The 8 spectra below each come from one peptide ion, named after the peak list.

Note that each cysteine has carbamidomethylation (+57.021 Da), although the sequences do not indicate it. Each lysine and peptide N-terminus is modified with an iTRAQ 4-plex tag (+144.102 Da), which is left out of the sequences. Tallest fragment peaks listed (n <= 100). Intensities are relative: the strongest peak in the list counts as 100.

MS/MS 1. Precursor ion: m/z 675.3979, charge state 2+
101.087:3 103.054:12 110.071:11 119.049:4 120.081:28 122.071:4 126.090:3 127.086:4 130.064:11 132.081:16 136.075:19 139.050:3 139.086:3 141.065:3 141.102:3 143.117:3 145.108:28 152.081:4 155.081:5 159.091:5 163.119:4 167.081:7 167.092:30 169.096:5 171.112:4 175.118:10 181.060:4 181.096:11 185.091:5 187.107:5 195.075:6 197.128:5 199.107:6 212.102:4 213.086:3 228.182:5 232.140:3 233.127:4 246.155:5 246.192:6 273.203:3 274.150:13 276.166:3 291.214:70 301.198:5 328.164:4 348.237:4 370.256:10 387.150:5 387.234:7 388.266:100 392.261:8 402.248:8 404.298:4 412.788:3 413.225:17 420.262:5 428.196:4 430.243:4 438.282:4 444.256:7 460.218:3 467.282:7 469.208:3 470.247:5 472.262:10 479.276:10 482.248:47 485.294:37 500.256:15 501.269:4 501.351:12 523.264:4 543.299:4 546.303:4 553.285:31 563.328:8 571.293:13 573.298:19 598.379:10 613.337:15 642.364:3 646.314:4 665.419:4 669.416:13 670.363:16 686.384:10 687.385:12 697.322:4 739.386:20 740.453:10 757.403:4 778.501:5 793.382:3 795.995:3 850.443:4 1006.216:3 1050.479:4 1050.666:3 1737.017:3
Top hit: EIGELYLPK, 0.99
Modified residues: only the fixed ones
Mass error: -2.5 ppm
Matched intensity: 31%
Cleavages seen: 8 of 8
From protein: Alpha-1-antichymotrypsin (SERPINA3, P01011)
Fragment ions:
- immonium Y, 136.075
- tag ion, 145.108
- a1, 246.155
- y1-H2O, 273.203
- b1, 274.150
- y1, 291.214
- y2-H2O, 370.256
- b2, 387.234
- y2, 388.266
- b3, 444.256
- y3, 501.351
- b4, 573.298
- b5, 686.384

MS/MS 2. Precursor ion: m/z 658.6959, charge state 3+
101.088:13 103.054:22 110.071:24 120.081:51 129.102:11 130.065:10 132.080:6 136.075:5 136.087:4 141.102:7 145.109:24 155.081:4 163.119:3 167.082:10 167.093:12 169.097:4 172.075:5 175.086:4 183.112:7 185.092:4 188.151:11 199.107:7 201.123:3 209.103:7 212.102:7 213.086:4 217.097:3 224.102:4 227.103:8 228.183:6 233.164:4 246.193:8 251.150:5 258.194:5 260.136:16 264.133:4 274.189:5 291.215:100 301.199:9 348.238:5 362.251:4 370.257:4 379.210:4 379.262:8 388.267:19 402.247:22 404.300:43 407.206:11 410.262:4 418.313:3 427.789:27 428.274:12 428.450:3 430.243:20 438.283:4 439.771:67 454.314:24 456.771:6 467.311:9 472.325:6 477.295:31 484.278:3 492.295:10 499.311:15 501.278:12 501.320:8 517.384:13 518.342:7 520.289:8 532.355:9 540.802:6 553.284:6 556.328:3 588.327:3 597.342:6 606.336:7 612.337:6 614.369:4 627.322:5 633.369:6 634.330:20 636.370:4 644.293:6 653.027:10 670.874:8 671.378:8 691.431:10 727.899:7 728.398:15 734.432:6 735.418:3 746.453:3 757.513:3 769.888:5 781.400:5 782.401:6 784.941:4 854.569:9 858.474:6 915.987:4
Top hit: DFINFISDKEWK, 0.99
Modified residues: only the fixed ones
Mass error: +1.8 ppm
Matched intensity: 38%
Cleavages seen: 10 of 11
From protein: Thioredoxin-related transmembrane protein 1 (TMX1, Q9H3N1)
Fragment ions:
- immonium F, 120.081
- tag ion, 145.109
- b1, 260.136
- y1-NH3, 274.189
- y1, 291.215
- a2, 379.210
- b2, 407.206
- y4^2, 439.771
- y2, 477.295
- a3, 492.295
- b3, 520.289
- y6^2, 540.802
- y3-H2O, 588.327
- y7^2, 597.342
- y3, 606.336
- b4, 634.330
- p-NH3^3, 653.027
- y8^2, 670.874
- y8^2+i, 671.378
- y9^2, 727.899
- b5, 781.400

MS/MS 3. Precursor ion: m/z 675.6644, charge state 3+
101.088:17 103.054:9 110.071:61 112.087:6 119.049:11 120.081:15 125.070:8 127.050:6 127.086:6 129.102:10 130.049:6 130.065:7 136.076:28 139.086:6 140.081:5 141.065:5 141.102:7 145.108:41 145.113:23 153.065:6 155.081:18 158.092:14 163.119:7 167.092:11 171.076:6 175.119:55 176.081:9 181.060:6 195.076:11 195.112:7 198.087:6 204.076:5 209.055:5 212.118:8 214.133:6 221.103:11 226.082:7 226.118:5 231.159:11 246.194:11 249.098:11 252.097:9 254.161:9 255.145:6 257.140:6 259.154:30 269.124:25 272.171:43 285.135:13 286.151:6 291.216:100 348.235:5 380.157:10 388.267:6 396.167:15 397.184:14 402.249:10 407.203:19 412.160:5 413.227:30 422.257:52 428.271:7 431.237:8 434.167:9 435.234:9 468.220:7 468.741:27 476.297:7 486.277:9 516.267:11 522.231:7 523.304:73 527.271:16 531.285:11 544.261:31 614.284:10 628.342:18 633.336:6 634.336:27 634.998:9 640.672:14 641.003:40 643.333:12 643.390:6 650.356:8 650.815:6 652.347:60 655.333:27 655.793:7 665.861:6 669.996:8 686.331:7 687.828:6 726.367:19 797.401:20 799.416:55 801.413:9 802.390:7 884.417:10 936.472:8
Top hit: NPGNQAAYEHFETMK, 0.99
Modified residues: only the fixed ones
Mass error: +2.4 ppm
Matched intensity: 48%
Cleavages seen: 12 of 14
From protein: Vinculin (VCL, P18206)
Fragment ions:
- immonium H, 110.071
- immonium F, 120.081
- int(PG-CO), 127.086
- immonium Y, 136.076
- int(PG), 155.081
- a1, 231.159
- int(HF-CO), 257.140
- b1, 259.154
- int(PGN), 269.124
- int(HF), 285.135
- y1, 291.216
- int(PGNQ), 397.184
- b3, 413.227
- y2, 422.257
- int(PGNQA), 468.220
- y6^2, 468.741
- y3, 523.304
- b4, 527.271
- y4-H2O, 634.336
- y4, 652.347
- b5, 655.333
- p-NH3^3, 669.996
- b6, 726.367
- b7, 797.401
- y5, 799.416
- y6, 936.472

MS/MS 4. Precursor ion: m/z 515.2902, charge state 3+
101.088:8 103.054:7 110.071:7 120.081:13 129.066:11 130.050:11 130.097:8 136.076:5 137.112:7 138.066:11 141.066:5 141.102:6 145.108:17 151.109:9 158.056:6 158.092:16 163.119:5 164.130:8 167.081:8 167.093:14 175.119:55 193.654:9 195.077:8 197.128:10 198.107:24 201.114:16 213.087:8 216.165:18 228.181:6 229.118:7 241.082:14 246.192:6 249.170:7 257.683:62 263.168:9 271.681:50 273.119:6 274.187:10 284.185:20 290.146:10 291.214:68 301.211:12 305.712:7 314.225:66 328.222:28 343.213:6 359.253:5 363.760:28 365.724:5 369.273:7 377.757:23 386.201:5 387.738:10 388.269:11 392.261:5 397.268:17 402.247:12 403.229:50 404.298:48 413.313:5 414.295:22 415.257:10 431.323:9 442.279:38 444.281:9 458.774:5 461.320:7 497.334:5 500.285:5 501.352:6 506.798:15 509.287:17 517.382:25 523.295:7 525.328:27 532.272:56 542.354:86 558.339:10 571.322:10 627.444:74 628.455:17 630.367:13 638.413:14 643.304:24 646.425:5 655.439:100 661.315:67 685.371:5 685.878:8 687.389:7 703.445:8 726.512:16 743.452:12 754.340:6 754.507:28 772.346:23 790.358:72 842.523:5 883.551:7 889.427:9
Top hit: RIQLVEEELDR, 0.99
Modified residues: only the fixed ones
Mass error: +0.0 ppm
Matched intensity: 56%
Cleavages seen: 10 of 10
Fragment ions:
- tag ion, 145.108
- b1^2, 151.109
- y1-NH3, 158.092
- y1, 175.119
- int(VE), 229.118
- b3-NH3^2, 263.168
- b3^2, 271.681
- y2-NH3, 273.119
- y2, 290.146
- b1, 301.211
- b4^2, 328.222
- b5^2, 377.757
- y3-NH3, 386.201
- b2-NH3, 397.268
- y3, 403.229
- b2, 414.295
- b6^2, 442.279
- b7^2, 506.798
- p-H2O^3, 509.287
- b3-NH3, 525.328
- y4, 532.272
- b3, 542.354
- b8^2, 571.322
- a4, 627.444
- b4-NH3, 638.413
- y5-H2O, 643.304
- b4, 655.439
- y5, 661.315
- b10^2, 685.371
- b10^2+i, 685.878
- a5, 726.512
- b5, 754.507
- y6-H2O, 772.346
- y6, 790.358
- b6, 883.551
- y7, 889.427

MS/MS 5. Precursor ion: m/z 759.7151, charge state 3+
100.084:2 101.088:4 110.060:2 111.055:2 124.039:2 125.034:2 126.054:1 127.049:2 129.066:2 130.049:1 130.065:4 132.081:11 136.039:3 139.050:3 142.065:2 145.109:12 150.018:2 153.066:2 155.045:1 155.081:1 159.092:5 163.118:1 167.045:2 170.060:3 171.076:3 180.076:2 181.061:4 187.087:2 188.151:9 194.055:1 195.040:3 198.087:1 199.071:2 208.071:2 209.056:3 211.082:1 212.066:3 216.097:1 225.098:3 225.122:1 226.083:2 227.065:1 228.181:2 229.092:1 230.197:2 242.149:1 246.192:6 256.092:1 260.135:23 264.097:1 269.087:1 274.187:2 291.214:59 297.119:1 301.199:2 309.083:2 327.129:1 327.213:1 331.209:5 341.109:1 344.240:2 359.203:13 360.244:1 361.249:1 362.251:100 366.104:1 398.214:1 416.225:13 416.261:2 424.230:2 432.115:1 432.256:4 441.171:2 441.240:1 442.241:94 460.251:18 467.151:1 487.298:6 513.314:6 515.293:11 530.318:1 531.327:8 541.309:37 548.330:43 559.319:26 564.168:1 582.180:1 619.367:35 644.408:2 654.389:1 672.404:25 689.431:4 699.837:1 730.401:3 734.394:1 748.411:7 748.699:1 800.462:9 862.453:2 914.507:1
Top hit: DVTVLQNTDGNNNEAWAK, 0.99
Modified residues: only the fixed ones
Mass error: -1.8 ppm
Matched intensity: 75%
Cleavages seen: 13 of 17
From protein: Lactotransferrin (LTF, P02788)
Fragment ions:
- tag ion, 145.109
- immonium W, 159.092
- int(NT-H2O), 198.087
- int(NT), 216.097
- int(NN), 229.092
- int(LQ), 242.149
- b1, 260.135
- y1-NH3, 274.187
- y1, 291.214
- a2, 331.209
- y2-H2O, 344.240
- b2, 359.203
- y2, 362.251
- a3, 432.256
- b3-H2O, 442.241
- b3, 460.251
- y3-H2O, 530.318
- a4, 531.327
- b4-H2O, 541.309
- y3, 548.330
- b4, 559.319
- y4, 619.367
- a5, 644.408
- b5-H2O, 654.389
- b5, 672.404
- y5-H2O, 730.401
- y5, 748.411
- b6, 800.462
- y6, 862.453
- b7, 914.507

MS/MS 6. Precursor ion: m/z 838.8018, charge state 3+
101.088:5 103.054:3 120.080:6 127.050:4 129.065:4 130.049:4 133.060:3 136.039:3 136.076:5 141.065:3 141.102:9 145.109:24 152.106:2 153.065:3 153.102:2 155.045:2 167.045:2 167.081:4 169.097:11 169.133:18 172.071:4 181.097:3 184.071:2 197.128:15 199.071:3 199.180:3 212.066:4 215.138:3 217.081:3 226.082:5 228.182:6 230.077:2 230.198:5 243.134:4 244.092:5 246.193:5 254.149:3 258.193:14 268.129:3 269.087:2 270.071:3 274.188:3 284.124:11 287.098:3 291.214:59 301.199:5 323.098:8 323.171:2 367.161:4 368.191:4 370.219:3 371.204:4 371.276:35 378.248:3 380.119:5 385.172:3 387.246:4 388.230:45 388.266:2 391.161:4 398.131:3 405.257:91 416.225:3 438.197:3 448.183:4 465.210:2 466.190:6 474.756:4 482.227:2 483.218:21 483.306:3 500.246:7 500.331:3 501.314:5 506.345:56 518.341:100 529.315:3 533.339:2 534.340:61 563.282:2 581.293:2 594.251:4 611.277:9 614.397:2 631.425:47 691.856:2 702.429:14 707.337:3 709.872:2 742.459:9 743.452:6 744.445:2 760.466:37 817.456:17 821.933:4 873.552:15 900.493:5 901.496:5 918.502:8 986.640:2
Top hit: LLYPADTPVGNDQLLEILNK, 0.99
Modified residues: only the fixed ones
Mass error: -5.9 ppm
Matched intensity: 81%
Cleavages seen: 13 of 19
From protein: Periostin (POSTN, Q15063)
Fragment ions:
- immonium Y, 136.076
- int(PA-CO), 141.102
- tag ion, 145.109
- int(PA), 169.097
- int(PV-CO), 169.133
- int(GN), 172.071
- int(PV), 197.128
- int(DT-H2O), 199.071
- int(LE-CO), 215.138
- int(DT), 217.081
- int(ND), 230.077
- a1, 230.198
- int(LE), 243.134
- int(DQ), 244.092
- int(PVG), 254.149
- b1, 258.193
- y1-NH3, 274.188
- int(PAD), 284.124
- int(GND), 287.098
- y1, 291.214
- int(PVGN), 368.191
- b2, 371.276
- int(PADT), 385.172
- y2-H2O, 387.246
- y2-NH3, 388.230
- y2, 405.257
- int(PADTP), 482.227
- int(PVGND), 483.218
- y3-H2O, 500.331
- y3-NH3, 501.314
- a3, 506.345
- y3, 518.341
- b3, 534.340
- int(PADTPV), 581.293
- int(PVGNDQ), 611.277
- y4-NH3, 614.397
- y4, 631.425
- b5, 702.429
- y5-H2O, 742.459
- y5, 760.466
- b6, 817.456
- y6, 873.552
- b7-H2O, 900.493
- b7-H2O+i, 901.496
- b7, 918.502
- y7, 986.640

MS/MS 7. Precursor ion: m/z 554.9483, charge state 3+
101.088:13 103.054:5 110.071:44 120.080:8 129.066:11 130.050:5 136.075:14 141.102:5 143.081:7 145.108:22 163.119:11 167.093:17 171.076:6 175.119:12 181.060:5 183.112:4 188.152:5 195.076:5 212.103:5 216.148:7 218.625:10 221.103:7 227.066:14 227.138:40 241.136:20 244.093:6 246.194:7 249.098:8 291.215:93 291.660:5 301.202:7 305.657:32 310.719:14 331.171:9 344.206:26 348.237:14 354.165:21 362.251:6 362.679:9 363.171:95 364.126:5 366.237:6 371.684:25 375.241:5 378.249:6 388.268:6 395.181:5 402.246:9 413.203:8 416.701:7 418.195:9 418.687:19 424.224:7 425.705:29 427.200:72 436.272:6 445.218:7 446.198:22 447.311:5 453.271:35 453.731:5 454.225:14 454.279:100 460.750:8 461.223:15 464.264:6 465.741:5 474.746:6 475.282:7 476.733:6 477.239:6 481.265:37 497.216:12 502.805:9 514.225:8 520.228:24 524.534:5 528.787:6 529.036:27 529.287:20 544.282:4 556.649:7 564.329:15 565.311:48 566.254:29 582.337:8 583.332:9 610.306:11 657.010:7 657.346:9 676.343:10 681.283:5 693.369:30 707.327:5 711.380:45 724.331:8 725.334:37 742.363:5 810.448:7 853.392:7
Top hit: AQHEDQVEQYK, 0.99
Modified residues: only the fixed ones
Mass error: -1.3 ppm
Matched intensity: 56%
Cleavages seen: 10 of 10
From protein: Prelamin-A/C (LMNA, P02545)
Fragment ions:
- immonium H, 110.071
- immonium Y, 136.075
- tag ion, 145.108
- a1, 188.152
- b1, 216.148
- b3^2, 241.136
- int(DQ), 244.093
- y1, 291.215
- b4^2, 305.657
- b2, 344.206
- b5-H2O^2, 354.165
- b5^2, 363.171
- b6-H2O^2, 418.195
- b6-NH3^2, 418.687
- b6^2, 427.200
- a3, 453.271
- y2, 454.279
- y6-H2O^2, 460.750
- b7^2, 476.733
- b7^2+i, 477.239
- b3, 481.265
- y3-H2O, 564.329
- y3-NH3, 565.311
- y3, 582.337
- b4, 610.306
- y4-H2O, 693.369
- b5-H2O, 707.327
- y4, 711.380
- b5, 725.334
- y5, 810.448
- b6, 853.392

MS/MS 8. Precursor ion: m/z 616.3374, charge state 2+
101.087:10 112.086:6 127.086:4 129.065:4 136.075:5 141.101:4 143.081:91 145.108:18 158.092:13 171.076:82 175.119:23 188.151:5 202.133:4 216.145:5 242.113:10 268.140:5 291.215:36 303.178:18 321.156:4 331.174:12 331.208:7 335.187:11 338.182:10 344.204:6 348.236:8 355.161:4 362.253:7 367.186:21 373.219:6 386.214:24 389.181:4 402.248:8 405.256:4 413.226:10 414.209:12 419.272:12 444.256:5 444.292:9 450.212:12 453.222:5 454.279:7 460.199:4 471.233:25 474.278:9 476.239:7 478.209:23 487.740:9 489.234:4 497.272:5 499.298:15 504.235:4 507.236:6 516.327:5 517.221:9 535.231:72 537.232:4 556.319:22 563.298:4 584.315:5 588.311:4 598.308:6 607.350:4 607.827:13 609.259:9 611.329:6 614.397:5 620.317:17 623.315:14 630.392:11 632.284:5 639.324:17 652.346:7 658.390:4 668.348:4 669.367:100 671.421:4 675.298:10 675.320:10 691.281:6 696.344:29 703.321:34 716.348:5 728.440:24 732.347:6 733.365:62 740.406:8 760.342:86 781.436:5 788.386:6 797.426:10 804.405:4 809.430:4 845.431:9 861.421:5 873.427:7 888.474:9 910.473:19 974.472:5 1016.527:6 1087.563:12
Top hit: AQCGGGLLGVR, 0.90
Modified residues: only the fixed ones
Mass error: -1.8 ppm
Matched intensity: 13%
Cleavages seen: 9 of 10
From protein: Versican core protein (VCAN, P13611)
Fragment ions:
- immonium R-NH3, 112.086
- tag ion, 145.108
- y1-NH3, 158.092
- y1, 175.119
- a1, 188.151
- b1, 216.145
- y3, 331.208
- b2, 344.204
- y4, 444.292
- a3, 476.239
- b3, 504.235
- p-NH3^2, 607.827
- y6, 614.397
- y7, 671.421
- b6, 675.298
- y8, 728.440
- b7, 788.386
- y9, 888.474
- y10, 1016.527

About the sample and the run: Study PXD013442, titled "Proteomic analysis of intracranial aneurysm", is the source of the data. Species: Homo sapiens. The study examines the proteomic basis of intracranial aneurysm formation, rupture and subsequent cerebral vasospasm. Pooled brain vessel tissue and serum from three patient subgroups with intracranial aneurysm and a control group without cerebrovascular disorder were compared by iTRAQ labelling, with each run holding all four groups. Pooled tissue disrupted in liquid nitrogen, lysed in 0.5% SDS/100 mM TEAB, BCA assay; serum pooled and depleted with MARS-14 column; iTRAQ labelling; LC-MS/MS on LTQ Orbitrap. Experimental condition: material: brain vessel tissue; groups in itraq mix: control and three intracranial aneurysm subgroups (pooled). The protease here was trypsin. The instrument in this experiment was LTQ Orbitrap; ions were fragmented by HCD.